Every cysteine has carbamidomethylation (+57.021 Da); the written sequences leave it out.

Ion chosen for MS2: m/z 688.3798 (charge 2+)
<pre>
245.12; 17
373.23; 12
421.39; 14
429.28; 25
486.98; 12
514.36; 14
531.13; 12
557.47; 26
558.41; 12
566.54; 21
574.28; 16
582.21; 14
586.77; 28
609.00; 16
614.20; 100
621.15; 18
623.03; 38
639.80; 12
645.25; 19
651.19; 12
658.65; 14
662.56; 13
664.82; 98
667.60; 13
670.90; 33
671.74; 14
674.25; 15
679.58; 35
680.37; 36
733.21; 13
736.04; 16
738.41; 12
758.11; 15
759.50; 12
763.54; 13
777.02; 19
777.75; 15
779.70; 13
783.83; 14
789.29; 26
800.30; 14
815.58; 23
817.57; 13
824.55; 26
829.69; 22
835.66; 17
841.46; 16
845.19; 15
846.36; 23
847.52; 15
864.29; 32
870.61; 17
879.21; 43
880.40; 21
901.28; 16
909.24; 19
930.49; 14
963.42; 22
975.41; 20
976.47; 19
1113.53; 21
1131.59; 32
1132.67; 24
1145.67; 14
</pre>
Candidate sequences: {"MVGLEGSDKLTIL": "almost certain"}
Chemical formula: C60H106N14O20S
Calculated mass: 1374.7429 Da
Intensity explained: 20%
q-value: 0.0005
Species: Homo sapiens
Measured neutral mass: 1374.745 Da
Order not shown by the fragments: M1-V2, G3-L4, G6-S7, D8-T11
Peak assignments: y2 = 245.12 | y12++ or b12++ = 623.03 | b7 = 674.25 | p-H2O++ = 679.58 | y7 or b8 = 789.29 | y8 = 846.36 | y8 isotope = 847.52 | y9 = 975.41 | b11-H2O = 1113.53 | b11 = 1131.59 | b11 isotope = 1132.67 | y11 = 1145.67

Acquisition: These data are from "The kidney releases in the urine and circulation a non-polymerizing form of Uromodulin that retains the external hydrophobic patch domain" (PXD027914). Origin (species): Homo sapiens. Experimental condition: method: Orbitrap Fusion Lumos, chymotrypsin digest, CID. The proteins were cleaved with chymotrypsin. Fragmentation was carried out by CID. Fragment tolerance: 0.5 m/z.